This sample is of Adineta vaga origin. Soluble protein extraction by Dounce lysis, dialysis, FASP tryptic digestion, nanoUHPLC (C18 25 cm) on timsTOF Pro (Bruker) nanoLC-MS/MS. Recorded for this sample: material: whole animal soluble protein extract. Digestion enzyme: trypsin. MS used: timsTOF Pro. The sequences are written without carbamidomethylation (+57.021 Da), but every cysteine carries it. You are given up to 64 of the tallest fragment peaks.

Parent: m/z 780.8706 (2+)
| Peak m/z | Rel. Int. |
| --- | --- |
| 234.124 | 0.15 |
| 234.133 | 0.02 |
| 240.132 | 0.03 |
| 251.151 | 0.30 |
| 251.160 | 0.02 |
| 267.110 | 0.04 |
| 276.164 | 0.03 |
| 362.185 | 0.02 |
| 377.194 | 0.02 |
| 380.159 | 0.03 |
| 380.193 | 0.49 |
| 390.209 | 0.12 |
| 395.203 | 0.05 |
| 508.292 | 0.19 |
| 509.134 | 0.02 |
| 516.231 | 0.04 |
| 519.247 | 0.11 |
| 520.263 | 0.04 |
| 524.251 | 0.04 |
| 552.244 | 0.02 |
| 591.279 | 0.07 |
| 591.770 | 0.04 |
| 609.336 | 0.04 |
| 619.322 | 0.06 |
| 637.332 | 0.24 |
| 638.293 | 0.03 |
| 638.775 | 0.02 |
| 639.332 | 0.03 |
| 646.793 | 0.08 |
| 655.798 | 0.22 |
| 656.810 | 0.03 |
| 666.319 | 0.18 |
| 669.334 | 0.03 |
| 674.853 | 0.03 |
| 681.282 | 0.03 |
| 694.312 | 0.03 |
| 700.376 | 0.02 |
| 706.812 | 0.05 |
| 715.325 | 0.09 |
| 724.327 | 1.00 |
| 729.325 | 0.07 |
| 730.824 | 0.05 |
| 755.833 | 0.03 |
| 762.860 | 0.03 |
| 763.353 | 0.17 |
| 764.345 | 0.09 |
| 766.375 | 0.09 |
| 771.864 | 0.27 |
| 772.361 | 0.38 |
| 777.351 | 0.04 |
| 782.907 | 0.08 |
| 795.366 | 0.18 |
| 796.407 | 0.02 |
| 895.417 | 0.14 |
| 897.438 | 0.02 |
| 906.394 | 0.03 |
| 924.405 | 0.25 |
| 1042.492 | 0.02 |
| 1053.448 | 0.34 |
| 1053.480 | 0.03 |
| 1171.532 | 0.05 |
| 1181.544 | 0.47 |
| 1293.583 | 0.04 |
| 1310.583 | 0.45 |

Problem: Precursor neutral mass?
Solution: Neutral mass: 1559.727 Da; formula: (m/z − 1.00728) × 2.

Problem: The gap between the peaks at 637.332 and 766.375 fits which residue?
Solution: Spacing 129.043 -> glutamate (E), residue mass 129.043.

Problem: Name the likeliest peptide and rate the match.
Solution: IHEKEEEFENTR, probability 99%

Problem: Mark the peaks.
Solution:
276.164: y2
390.209: y3
519.247: y4
666.319: y5
795.366: y6
924.405: y7
1053.448: y8
1181.544: y9
591.279: y9²⁺
1310.583: y10
655.798: y10²⁺
724.327: y11²⁺
251.151: b2
380.193: b3
508.292: b4
637.332: b5
766.375: b6
895.417: b7
1042.492: b8
1171.532: b9
777.351: y6-H2O
906.394: y7-H2O
1293.583: y10-NH3
646.793: y10-H2O²⁺
715.325: y11-H2O²⁺
362.185: b3-H2O
619.322: b5-H2O
609.336: a5
771.864: precursor-H2O²⁺
772.361: precursor-NH3²⁺
267.110: internal-HE
377.194: internal-HEK-H2O
395.203: internal-HEK
516.231: internal-EKEE
524.251: internal-HEKE

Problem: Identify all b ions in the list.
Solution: b2, b3, b4, b5, b6, b7, b8 and b9.

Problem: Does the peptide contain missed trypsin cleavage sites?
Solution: Yes; the enzyme missed 1, after K4.

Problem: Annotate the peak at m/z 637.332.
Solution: The peak at m/z 637.332 is assigned to b5, which represents the first 5 residues (IHEKE), charge 1+.